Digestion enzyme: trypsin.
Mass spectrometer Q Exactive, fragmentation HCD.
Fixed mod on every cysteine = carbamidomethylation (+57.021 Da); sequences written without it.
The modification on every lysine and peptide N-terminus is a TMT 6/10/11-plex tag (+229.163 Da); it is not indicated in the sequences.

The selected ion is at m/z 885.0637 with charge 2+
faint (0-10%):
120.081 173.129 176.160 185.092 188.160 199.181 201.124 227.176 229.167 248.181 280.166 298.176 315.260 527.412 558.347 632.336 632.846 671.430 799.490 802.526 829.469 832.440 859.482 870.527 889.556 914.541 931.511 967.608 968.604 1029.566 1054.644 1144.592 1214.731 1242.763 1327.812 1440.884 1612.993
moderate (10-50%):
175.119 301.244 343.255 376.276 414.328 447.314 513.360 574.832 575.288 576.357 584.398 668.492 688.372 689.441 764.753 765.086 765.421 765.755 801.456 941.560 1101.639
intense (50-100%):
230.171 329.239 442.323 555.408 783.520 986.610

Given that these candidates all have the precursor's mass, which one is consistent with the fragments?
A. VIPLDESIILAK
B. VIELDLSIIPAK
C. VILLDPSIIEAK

C: VILLDPSIIEAK. Match counts for b and y ions: 6 for A, 7 for B and 17 for C.

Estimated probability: 99%
Interpreted peaks: 173.129 [SI-CO internal] | 185.092 [PS internal] | 199.181 [IL-CO internal] | 201.124 [SI internal] | 227.176 [IL internal] | 230.171 [intact tag] | 280.166 [PSI-H2O internal] | 298.176 [PSI internal] | 301.244 [a1] | 329.239 [b1] | 376.276 [y1] | 414.328 [a2] | 442.323 [b2] | 447.314 [y2] | 527.412 [a3] | 555.408 [b3] | 558.347 [y3-H2O] | 576.357 [y3] | 668.492 [b4] | 671.430 [y4-H2O] | 689.441 [y4] | 783.520 [b5] | 802.526 [y5] | 889.556 [y6] | 967.608 [b7] | 968.604 [y7-H2O] | 986.610 [y7] | 1101.639 [y8] | 1214.731 [y9] | 1327.812 [y10] | 1440.884 [y11]